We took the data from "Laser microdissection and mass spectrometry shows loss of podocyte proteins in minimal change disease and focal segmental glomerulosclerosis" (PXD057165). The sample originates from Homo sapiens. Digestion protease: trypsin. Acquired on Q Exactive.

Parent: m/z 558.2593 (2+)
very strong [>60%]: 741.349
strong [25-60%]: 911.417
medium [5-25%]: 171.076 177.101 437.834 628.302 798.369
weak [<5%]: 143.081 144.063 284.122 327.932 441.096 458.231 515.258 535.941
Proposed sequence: GFP[Oxidation]GP[Oxidation]P[Oxidation]GP[Oxidation]P[Oxidation]GR
Confidence: 0.75
Neutral mass: 1114.504 Da
Fragment assignments:
143.08  internal P[Oxidation]G-28
171.08  internal P[Oxidation]G
177.10  a2
284.12  internal P[Oxidation]GP[Oxidation]
458.23  y4
515.26  y5
628.30  y6
741.35  y7
798.37  y8
911.42  y9